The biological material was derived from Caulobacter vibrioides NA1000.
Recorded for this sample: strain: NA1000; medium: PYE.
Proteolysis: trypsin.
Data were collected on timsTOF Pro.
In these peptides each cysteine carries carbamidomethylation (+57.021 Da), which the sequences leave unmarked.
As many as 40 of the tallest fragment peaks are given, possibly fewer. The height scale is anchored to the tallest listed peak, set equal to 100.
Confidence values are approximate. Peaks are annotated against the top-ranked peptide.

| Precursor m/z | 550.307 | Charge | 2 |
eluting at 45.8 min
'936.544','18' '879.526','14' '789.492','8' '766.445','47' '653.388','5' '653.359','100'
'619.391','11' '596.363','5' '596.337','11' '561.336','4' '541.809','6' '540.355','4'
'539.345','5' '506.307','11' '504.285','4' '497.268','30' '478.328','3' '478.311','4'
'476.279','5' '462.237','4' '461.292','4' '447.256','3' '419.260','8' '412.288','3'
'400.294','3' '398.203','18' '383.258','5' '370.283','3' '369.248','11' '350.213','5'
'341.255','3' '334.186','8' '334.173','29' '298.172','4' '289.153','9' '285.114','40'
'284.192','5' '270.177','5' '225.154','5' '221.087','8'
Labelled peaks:
* 285.114 = y2
* 398.203 = y3
* 497.268 = y4
* 596.337 = y5
* 653.359 = y6
* 766.445 = y7
* 879.526 = y8
* 936.544 = y9
* 221.087 = b2
* 334.173 = b3
* 447.256 = b4
* 504.285 = b5
* 419.260 = a4
* 369.248 = int IGVV
Shortlist:
- YGLIGVVIHE (confidence 0.99)
Formula: C52H82N12O14; Explained intensity: 71%; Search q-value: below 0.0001; Organism: Caulobacter vibrioides; Order taken from the database: H9-E10